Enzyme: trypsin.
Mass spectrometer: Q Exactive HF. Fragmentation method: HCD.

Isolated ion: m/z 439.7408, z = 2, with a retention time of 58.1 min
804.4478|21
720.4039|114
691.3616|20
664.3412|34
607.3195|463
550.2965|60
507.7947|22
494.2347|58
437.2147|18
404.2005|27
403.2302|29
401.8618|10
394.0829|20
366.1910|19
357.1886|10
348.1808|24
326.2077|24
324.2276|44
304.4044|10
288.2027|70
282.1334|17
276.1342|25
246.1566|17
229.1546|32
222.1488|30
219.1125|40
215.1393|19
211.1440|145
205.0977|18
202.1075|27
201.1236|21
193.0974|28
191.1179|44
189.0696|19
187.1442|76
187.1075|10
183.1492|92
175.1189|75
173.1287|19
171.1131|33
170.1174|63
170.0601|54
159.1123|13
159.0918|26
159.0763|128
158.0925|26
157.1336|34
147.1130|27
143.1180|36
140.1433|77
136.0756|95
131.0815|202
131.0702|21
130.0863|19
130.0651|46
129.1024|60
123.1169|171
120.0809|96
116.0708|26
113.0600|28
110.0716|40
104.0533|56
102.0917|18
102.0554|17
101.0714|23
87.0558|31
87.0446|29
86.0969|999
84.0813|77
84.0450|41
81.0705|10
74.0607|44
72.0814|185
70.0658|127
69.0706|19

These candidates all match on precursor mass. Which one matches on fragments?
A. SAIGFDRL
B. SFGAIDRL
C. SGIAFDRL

Final answer: A, SAIGFDRL. The b and y ion matches total 6 for A, 2 for B and 3 for C.

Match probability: 98%
Peak labels: {"y2": 288.20, "y3": 403.23, "y4": 550.30, "y5": 607.32, "y6": 720.40, "b2": 159.08, "a2": 131.08, "int. IG-CO": 143.12, "int. IG": 171.11, "int. GF": 205.10, "immonium L/I": 86.10, "immonium F": 120.08}